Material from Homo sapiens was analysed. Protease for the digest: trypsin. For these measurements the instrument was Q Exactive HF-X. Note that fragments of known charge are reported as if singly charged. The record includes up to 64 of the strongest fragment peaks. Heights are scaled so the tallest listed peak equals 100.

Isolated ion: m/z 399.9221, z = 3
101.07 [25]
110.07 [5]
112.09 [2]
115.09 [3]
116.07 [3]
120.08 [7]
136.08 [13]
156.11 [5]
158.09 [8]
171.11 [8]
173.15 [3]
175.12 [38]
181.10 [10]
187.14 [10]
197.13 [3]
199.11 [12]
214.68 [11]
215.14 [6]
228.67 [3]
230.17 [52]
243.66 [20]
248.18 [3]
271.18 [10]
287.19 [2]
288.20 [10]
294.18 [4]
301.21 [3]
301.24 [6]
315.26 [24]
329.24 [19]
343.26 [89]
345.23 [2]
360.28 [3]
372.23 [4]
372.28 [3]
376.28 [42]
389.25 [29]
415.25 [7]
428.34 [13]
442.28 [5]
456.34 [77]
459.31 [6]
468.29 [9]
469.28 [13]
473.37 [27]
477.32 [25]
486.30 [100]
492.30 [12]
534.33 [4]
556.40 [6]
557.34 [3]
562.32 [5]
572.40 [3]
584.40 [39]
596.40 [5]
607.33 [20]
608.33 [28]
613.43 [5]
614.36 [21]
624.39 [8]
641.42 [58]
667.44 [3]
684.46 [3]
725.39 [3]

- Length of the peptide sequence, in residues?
  Residue count: 9.

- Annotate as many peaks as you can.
  175.12 y1 | 288.20 y2 | 389.25 y3 | 486.30 y4 | 243.66 y4^2 | 557.34 y5 | 614.36 y6 | 343.26 b1 | 456.34 b2 | 584.40 b3 | 641.42 b4 | 158.09 y1-NH3 | 271.18 y2-NH3 | 372.23 y3-NH3 | 468.29 y4-H2O | 469.28 y4-NH3 | 725.39 y7-NH3 | 624.39 b4-NH3 | 315.26 a1 | 428.34 a2 | 556.40 a3 | 613.43 a4 | 171.11 internal PT-CO | 181.10 internal PT-H2O | 187.14 internal TI-CO | 197.13 internal TI-H2O | 199.11 internal PT | 215.14 internal TI | 101.07 Imm-Q | 112.09 Imm-R-NH3 | 230.17 cleaved tag

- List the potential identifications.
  {"[TMT6plex]-LIQGAPTIR": "99%"}

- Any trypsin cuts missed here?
  Count: 0.

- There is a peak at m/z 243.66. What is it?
  Ion: y4^2. m/z: 243.66. Corresponds to the last 4 residues (PTIR), charge 2+.